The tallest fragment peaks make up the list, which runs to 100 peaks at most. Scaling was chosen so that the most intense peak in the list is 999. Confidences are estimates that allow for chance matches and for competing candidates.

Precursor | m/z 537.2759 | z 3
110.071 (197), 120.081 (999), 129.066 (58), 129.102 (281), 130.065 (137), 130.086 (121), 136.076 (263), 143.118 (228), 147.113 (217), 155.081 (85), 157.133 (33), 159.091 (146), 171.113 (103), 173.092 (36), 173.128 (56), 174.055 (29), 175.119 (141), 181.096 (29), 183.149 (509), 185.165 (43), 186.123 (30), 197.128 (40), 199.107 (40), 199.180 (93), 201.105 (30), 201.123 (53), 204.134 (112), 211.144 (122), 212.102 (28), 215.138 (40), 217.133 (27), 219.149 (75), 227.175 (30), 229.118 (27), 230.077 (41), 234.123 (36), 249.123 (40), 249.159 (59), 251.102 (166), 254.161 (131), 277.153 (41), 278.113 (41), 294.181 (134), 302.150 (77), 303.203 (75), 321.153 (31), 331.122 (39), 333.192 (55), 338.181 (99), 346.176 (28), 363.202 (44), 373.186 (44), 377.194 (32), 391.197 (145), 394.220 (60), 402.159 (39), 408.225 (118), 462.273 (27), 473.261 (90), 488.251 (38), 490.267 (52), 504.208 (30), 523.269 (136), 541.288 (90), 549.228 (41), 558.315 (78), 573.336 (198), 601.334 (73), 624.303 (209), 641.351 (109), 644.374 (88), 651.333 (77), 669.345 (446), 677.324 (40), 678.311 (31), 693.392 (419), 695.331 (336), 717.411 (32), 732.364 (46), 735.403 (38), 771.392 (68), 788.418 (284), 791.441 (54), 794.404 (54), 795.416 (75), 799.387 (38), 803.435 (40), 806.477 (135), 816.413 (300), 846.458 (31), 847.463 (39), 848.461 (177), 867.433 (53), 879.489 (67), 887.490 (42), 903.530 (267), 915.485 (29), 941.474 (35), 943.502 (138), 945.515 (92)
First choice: RPWTQFVATDNFK
Posterior probability: 0.99
Lower-ranked matches: n/a
Modifications: none
Molecular formula: C75H108N20O20
Calculated mass: 1608.8049 Da
Precursor error: +0.6 ppm
Share of listed intensity explained: 42%
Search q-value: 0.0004
Neutral mass: 1608.806 Da
Order not shown by the fragments: R1-P2, W3-T4, T9-D10
Annotated peaks: 147.113 y1, 294.181 y2, 408.225 y3, 624.303 y5, 695.331 y6, 794.404 y7, 941.474 y8, 254.161 b2, 541.288 b4, 669.345 b5, 816.413 b6, 915.485 b7, 732.364 b12++, 129.102 y1-H2O, 130.086 y1-NH3, 277.153 y2-NH3, 391.197 y3-NH3, 677.324 y6-H2O, 678.311 y6-NH3, 651.333 b5-H2O, 799.387 b6-NH3, 641.351 a5, 788.418 a6, 887.490 a7, 331.122 TDN internal, 402.159 ATDN internal, 120.081 imm F, 159.091 imm W

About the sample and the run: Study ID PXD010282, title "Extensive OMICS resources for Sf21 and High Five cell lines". Species in the dataset: Spodoptera frugiperda and Trichoplusia ni. Sample conditions: strain: Sf21; material: cells; extract: tryptic peptides, high pH reversed-phase prefractionated; method: MaxQuant Andromeda peak list, HCD FTMS. The protein sample was treated with trypsin for digestion. Fragment peaks have been charge-reduced to 1+ wherever their charge could be determined.